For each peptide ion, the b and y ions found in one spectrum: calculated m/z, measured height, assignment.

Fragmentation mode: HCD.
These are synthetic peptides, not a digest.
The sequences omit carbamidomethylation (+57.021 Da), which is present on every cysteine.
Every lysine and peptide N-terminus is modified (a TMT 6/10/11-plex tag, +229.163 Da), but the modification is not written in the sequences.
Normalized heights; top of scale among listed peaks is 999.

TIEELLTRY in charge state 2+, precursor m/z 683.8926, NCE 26
182.081 | 130 [y1]
331.218 | 300 [b1]
439.230 | 110 [y3]
444.302 | 180 [b2]
573.345 | 370 [b3]
593.356 | 999 [b8 2+]
665.398 | 539 [y5]
702.387 | 769 [b4]
794.441 | 450 [y6]
815.471 | 599 [b5]
923.483 | 230 [y7]
928.555 | 460 [b6]
1029.603 | 240 [b7]
1036.567 | 290 [y8]

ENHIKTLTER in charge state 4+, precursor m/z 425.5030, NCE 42
175.119 | 410 [y1]
304.162 | 40 [y2]
305.661 | 160 [b3 2+]
359.213 | 460 [b1]
360.890 | 30 [b5 3+]
405.209 | 130 [y3]
473.256 | 999 [b2]
488.803 | 470 [y6 2+]
518.293 | 80 [y4]
545.345 | 140 [y7 2+]
610.315 | 260 [b3]
619.341 | 150 [y5]
723.399 | 10 [b4]

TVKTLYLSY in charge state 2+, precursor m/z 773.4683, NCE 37
182.081 | 50 [y1]
269.113 | 70 [y2]
331.218 | 80 [b1]
430.286 | 70 [b2]
444.800 | 290 [b4 2+]
501.342 | 739 [b5 2+]
582.873 | 999 [b6 2+]
639.415 | 420 [b7 2+]
682.931 | 190 [b8 2+]
787.544 | 40 [b3]
888.592 | 60 [b4]
1001.676 | 60 [b5]
1116.650 | 30 [y7]
1164.739 | 60 [b6]
1215.719 | 20 [y8]
1277.823 | 10 [b7]

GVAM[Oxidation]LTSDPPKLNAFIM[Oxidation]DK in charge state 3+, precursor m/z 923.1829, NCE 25
376.276 | 40 [y1]
874.513 | 999 [y11 2+]
1020.523 | 519 [b8]
1196.655 | 40 [y8]

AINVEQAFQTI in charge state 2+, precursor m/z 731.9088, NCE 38
132.102 | 160 [y1]
233.150 | 180 [y2]
301.207 | 280 [b1]
414.291 | 480 [b2]
528.334 | 809 [b3]
627.403 | 979 [b4]
756.445 | 999 [b5]
884.504 | 799 [b6]
955.541 | 829 [b7]
1102.609 | 200 [b8]
1230.668 | 30 [b9]

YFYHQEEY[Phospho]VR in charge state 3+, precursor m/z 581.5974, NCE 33
175.119 | 190 [y1]
274.187 | 70 [y2]
323.633 | 20 [y4 2+]
393.234 | 100 [b1]
420.716 | 300 [b4 2+]
452.184 | 40 [y6 2+]
484.745 | 360 [b5 2+]
517.217 | 110 [y3]
520.714 | 210 [y7 2+]
540.302 | 360 [b2]
549.266 | 230 [b6 2+]
602.245 | 40 [y8 2+]
613.788 | 120 [b7 2+]
646.260 | 280 [y4]
675.779 | 20 [y9 2+]
703.365 | 999 [b3]
735.302 | 110 [b8 2+]
775.302 | 270 [y5]
784.837 | 40 [b9 2+]
840.424 | 290 [b4]
903.361 | 70 [y6]
1040.420 | 50 [y7]

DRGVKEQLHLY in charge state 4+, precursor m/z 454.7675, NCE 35
182.081 | 120 [y1]
251.153 | 60 [b2 2+]
295.165 | 110 [y2]
338.887 | 20 [b5 3+]
345.197 | 50 [b1]
381.901 | 200 [b6 3+]
424.587 | 609 [b7 3+]
432.224 | 20 [y3]
462.282 | 799 [b8 3+]
507.968 | 999 [b9 3+]
545.663 | 30 [b10 3+]
572.348 | 60 [b6 2+]
636.377 | 300 [b7 2+]
692.919 | 210 [b8 2+]
761.449 | 10 [b9 2+]

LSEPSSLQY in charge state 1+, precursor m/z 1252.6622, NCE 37
310.140 | 30 [y2]
343.254 | 549 [b1]
430.286 | 669 [b2]
559.329 | 999 [b3]
656.382 | 140 [b4]
694.341 | 50 [y6]
743.414 | 240 [b5]
830.446 | 410 [b6]
943.530 | 130 [b7]
1071.588 | 80 [b8]

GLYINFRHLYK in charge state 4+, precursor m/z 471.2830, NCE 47
287.192 | 709 [b1]
376.276 | 390 [y1]
395.245 | 30 [y4 2+]
400.276 | 999 [b2]
473.295 | 10 [y5 2+]
539.339 | 380 [y2]
546.829 | 30 [y6 2+]
547.321 | 110 [b7 2+]
563.339 | 410 [b3]
603.851 | 50 [y7 2+]
652.423 | 100 [y3]
660.393 | 10 [y8 2+]
676.423 | 60 [b4]
789.482 | 40 [y4]
790.466 | 80 [b5]
937.534 | 20 [b6]

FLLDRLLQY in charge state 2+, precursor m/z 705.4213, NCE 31
182.081 | 40 [y1]
310.140 | 110 [y2]
377.239 | 350 [b1]
423.224 | 30 [y3]
437.771 | 280 [b5 2+]
490.323 | 240 [b2]
494.313 | 100 [b6 2+]
550.855 | 280 [b7 2+]
603.407 | 200 [b3]
614.884 | 999 [b8 2+]
692.409 | 689 [y5]
718.434 | 659 [b4]
807.436 | 120 [y6]
874.535 | 30 [b5]
920.520 | 190 [y7]
987.619 | 20 [b6]
1033.604 | 330 [y8]
1100.703 | 90 [b7]
1228.761 | 20 [b8]